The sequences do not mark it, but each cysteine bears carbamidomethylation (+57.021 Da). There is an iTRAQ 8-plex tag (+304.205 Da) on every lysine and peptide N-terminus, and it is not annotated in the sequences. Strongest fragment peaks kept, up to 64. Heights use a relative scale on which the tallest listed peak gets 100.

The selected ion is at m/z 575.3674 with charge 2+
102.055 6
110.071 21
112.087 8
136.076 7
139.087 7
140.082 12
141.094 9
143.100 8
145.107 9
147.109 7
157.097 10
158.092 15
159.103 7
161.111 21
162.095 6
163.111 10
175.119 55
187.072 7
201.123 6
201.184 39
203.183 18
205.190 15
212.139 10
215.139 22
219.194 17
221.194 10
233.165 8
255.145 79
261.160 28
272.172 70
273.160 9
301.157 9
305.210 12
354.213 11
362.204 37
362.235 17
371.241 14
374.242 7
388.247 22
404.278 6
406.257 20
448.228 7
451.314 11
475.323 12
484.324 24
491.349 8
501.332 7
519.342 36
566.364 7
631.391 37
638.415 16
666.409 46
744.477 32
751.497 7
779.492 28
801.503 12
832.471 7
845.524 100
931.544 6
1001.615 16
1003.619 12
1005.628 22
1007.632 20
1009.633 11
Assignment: TLFLVPR
Confidence: high
Mods: only the fixed ones
Molecular formula: C48[13C]7H92N13[15N]O12
Theoretical neutral mass: 1148.7224 Da
Error: -1.9 ppm
Explained intensity: 48%
Backbone bonds with an ion: 6 of 6
Order not fixed by the main ion series: none
Fragment annotation: 175.12 y1, 272.17 y2, 371.24 y3, 484.32 y4, 631.39 y5, 744.48 y6, 406.26 b1, 519.34 b2, 666.41 b3, 779.49 b4, 158.09 y1-17, 255.15 y2-17, 354.21 y3-17, 501.33 b2-18, 491.35 a2, 638.42 a3, 751.50 a4, 566.36 prec-18(2+), 233.17 LF-28 internal, 261.16 LF internal, 374.24 LFL internal, 112.09 immonium R-17, 305.21 whole tag

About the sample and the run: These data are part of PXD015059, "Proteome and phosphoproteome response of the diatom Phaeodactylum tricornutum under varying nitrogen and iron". Source organism: Phaeodactylum tricornutum. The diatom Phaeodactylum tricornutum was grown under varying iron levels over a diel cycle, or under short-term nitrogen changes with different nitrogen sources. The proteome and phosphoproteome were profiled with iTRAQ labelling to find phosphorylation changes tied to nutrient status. Sample conditions: material: cells. Digest: trypsin. The data come from LTQ Orbitrap Velos.